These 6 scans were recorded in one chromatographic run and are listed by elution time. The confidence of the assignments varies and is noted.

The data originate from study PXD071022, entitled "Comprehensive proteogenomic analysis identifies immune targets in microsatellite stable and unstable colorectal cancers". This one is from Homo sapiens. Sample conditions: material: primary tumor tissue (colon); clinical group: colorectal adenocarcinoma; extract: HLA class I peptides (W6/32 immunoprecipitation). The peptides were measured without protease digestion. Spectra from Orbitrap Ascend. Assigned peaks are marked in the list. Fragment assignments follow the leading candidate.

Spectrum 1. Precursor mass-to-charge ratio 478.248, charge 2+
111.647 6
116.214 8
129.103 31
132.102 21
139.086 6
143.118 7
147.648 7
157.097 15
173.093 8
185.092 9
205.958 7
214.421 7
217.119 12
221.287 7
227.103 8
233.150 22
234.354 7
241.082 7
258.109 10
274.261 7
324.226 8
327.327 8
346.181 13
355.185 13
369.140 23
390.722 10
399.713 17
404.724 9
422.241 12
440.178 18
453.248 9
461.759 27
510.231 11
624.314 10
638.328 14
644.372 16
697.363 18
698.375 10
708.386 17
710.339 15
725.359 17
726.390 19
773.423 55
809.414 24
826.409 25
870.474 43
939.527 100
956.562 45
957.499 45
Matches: unknown
Neutral mass: 954.481 Da

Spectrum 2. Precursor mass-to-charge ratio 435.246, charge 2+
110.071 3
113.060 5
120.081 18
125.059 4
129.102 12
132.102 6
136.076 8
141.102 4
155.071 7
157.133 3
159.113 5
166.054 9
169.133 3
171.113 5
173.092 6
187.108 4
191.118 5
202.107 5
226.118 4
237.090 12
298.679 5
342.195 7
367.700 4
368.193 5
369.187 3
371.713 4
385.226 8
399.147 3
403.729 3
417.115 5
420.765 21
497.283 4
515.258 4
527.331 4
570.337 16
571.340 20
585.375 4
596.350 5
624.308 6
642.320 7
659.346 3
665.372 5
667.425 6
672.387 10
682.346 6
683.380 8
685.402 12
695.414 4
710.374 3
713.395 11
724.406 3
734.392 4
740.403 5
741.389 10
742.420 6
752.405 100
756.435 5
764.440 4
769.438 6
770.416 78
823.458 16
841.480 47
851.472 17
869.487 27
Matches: unidentified
Neutral mass: 868.477 Da

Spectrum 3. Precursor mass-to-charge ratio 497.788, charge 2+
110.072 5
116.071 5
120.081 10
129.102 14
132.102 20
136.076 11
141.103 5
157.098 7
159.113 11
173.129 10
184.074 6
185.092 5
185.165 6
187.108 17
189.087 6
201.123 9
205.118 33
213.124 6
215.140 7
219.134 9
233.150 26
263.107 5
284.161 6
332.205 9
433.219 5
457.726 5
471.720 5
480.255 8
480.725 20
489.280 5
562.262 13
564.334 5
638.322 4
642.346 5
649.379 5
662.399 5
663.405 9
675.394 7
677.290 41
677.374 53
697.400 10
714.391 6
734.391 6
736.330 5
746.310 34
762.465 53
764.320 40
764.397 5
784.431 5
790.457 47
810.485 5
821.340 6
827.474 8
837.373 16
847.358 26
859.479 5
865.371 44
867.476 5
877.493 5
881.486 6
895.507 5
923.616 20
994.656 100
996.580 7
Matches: unidentified
Neutral mass: 993.561 Da

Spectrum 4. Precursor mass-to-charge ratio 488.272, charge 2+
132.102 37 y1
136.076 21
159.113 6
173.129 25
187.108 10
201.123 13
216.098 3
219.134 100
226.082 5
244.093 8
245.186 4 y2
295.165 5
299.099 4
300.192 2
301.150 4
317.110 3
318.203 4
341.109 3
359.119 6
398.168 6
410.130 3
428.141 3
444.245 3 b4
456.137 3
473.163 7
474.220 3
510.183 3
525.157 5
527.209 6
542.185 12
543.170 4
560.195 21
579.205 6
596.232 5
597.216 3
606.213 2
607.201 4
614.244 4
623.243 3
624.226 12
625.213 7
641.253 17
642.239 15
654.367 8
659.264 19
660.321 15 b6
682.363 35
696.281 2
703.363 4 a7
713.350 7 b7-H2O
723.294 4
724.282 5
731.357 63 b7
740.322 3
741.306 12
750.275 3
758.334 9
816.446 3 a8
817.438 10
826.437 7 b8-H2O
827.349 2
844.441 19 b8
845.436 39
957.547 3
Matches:
1) KESVTDAIL (0.85)
2) something unlisted (0.15)
Neutral mass: 974.529 Da

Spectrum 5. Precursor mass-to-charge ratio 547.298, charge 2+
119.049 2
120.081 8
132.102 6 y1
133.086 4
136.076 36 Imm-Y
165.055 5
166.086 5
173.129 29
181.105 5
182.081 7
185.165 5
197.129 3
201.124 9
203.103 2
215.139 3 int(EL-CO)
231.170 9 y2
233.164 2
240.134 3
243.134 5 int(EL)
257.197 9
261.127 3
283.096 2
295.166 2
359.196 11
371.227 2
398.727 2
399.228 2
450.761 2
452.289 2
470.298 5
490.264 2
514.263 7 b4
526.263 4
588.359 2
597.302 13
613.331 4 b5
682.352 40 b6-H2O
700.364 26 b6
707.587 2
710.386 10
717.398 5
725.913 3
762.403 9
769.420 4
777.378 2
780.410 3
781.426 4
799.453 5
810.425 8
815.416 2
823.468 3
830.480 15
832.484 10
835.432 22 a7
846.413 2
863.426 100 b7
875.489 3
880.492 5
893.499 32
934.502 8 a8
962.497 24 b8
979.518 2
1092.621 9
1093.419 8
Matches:
1) RELDVSYVL (0.98)
Neutral mass: 1092.581 Da

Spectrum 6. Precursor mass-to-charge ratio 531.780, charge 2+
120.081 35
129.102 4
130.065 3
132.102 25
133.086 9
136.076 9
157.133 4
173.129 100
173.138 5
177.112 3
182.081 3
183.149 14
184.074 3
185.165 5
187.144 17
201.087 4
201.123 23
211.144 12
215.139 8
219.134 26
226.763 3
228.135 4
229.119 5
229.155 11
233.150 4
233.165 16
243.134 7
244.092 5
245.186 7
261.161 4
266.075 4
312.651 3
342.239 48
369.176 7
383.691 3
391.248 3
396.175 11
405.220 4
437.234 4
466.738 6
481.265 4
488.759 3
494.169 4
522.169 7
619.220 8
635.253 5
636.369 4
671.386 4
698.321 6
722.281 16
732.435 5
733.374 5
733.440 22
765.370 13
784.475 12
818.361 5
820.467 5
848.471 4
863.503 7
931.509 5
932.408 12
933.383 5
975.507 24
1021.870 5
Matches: unknown
Neutral mass: 1061.545 Da